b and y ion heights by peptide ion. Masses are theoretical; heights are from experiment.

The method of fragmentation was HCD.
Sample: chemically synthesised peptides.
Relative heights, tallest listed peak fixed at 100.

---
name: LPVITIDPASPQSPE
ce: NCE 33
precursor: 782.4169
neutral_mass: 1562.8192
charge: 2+
peakList:
  - mz: 148.060
    intensity: 3
    annotation: "y1"
  - mz: 211.144
    intensity: 6
    annotation: "b2"
  - mz: 245.113
    intensity: 100
    annotation: "y2"
  - mz: 310.213
    intensity: 18
    annotation: "b3"
  - mz: 332.145
    intensity: 22
    annotation: "y3"
  - mz: 423.297
    intensity: 7
    annotation: "b4"
  - mz: 524.344
    intensity: 8
    annotation: "b5"
  - mz: 557.257
    intensity: 12
    annotation: "y5"
  - mz: 637.428
    intensity: 3
    annotation: "b6"
  - mz: 644.289
    intensity: 2
    annotation: "y6"
  - mz: 752.455
    intensity: 17
    annotation: "b7"
  - mz: 812.378
    intensity: 1
    annotation: "y8"
  - mz: 920.545
    intensity: 3
    annotation: "b9"
  - mz: 1007.577
    intensity: 5
    annotation: "b10"

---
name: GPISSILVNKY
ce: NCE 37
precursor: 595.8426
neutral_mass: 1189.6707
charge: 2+
peakList:
  - mz: 155.081
    intensity: 100
    annotation: "b2"
  - mz: 182.081
    intensity: 8
    annotation: "y1"
  - mz: 268.166
    intensity: 10
    annotation: "b3"
  - mz: 310.176
    intensity: 25
    annotation: "y2"
  - mz: 355.198
    intensity: 8
    annotation: "b4"
  - mz: 424.219
    intensity: 31
    annotation: "y3"
  - mz: 442.230
    intensity: 1
    annotation: "b5"
  - mz: 523.287
    intensity: 13
    annotation: "y4"
  - mz: 555.314
    intensity: 2
    annotation: "b6"
  - mz: 636.372
    intensity: 13
    annotation: "y5"
  - mz: 668.398
    intensity: 1
    annotation: "b7"
  - mz: 749.456
    intensity: 5
    annotation: "y6"
  - mz: 836.488
    intensity: 6
    annotation: "y7"
  - mz: 923.520
    intensity: 14
    annotation: "y8"
  - mz: 1036.604
    intensity: 4
    annotation: "y9"

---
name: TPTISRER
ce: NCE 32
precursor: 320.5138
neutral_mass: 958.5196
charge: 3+
peakList:
  - mz: 175.119
    intensity: 35
    annotation: "y1"
  - mz: 199.108
    intensity: 9
    annotation: "b2"
  - mz: 274.151
    intensity: 10
    annotation: "y4²⁺"
  - mz: 304.162
    intensity: 6
    annotation: "y2"
  - mz: 330.693
    intensity: 21
    annotation: "y5²⁺"
  - mz: 381.217
    intensity: 100
    annotation: "y6²⁺"
  - mz: 429.743
    intensity: 28
    annotation: "y7²⁺"
  - mz: 547.295
    intensity: 9
    annotation: "y4"
  - mz: 656.373
    intensity: 3
    annotation: "b6"
  - mz: 660.379
    intensity: 4
    annotation: "y5"
  - mz: 761.426
    intensity: 4
    annotation: "y6"

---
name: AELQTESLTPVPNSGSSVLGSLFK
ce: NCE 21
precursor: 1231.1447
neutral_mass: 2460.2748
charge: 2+
peakList:
  - mz: 294.181
    intensity: 7
    annotation: "y2"
  - mz: 407.265
    intensity: 2
    annotation: "y3"
  - mz: 442.230
    intensity: 5
    annotation: "b4"
  - mz: 543.277
    intensity: 2
    annotation: "b5"
  - mz: 551.319
    intensity: 11
    annotation: "y5"
  - mz: 664.403
    intensity: 9
    annotation: "y6"
  - mz: 672.320
    intensity: 9
    annotation: "b6"
  - mz: 759.352
    intensity: 5
    annotation: "b7"
  - mz: 850.503
    intensity: 2
    annotation: "y8"
  - mz: 872.436
    intensity: 18
    annotation: "b8"
  - mz: 973.484
    intensity: 45
    annotation: "b9"
  - mz: 994.557
    intensity: 5
    annotation: "y10"
  - mz: 1010.534
    intensity: 5
    annotation: "y20²⁺"
  - mz: 1074.563
    intensity: 2
    annotation: "y21²⁺"
  - mz: 1081.589
    intensity: 5
    annotation: "y11"
  - mz: 1131.105
    intensity: 2
    annotation: "y22²⁺"
  - mz: 1169.605
    intensity: 27
    annotation: "b11"
  - mz: 1292.684
    intensity: 75
    annotation: "y13"
  - mz: 1488.806
    intensity: 100
    annotation: "y15"
  - mz: 1589.853
    intensity: 41
    annotation: "y16"
  - mz: 1702.937
    intensity: 7
    annotation: "y17"
  - mz: 1789.969
    intensity: 9
    annotation: "y18"

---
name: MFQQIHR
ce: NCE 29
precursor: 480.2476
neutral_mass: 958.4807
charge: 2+
peakList:
  - mz: 175.119
    intensity: 36
    annotation: "y1"
  - mz: 279.116
    intensity: 18
    annotation: "b2"
  - mz: 312.178
    intensity: 32
    annotation: "y2"
  - mz: 341.193
    intensity: 10
    annotation: "y5²⁺"
  - mz: 407.175
    intensity: 10
    annotation: "b3"
  - mz: 414.727
    intensity: 34
    annotation: "y6²⁺"
  - mz: 425.262
    intensity: 29
    annotation: "y3"
  - mz: 535.233
    intensity: 7
    annotation: "b4"
  - mz: 553.320
    intensity: 67
    annotation: "y4"
  - mz: 648.317
    intensity: 2
    annotation: "b5"
  - mz: 681.379
    intensity: 100
    annotation: "y5"
  - mz: 828.448
    intensity: 44
    annotation: "y6"

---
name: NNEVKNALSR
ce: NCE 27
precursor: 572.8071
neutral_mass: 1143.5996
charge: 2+
peakList:
  - mz: 175.119
    intensity: 11
    annotation: "y1"
  - mz: 229.093
    intensity: 56
    annotation: "b2"
  - mz: 262.151
    intensity: 22
    annotation: "y2"
  - mz: 358.136
    intensity: 78
    annotation: "b3"
  - mz: 375.235
    intensity: 11
    annotation: "y3"
  - mz: 446.272
    intensity: 22
    annotation: "y4"
  - mz: 457.204
    intensity: 22
    annotation: "b4"
  - mz: 458.764
    intensity: 22
    annotation: "y8²⁺"
  - mz: 515.786
    intensity: 44
    annotation: "y9²⁺"
  - mz: 560.315
    intensity: 89
    annotation: "y5"
  - mz: 688.410
    intensity: 100
    annotation: "y6"
  - mz: 787.478
    intensity: 78
    annotation: "y7"
  - mz: 916.521
    intensity: 33
    annotation: "y8"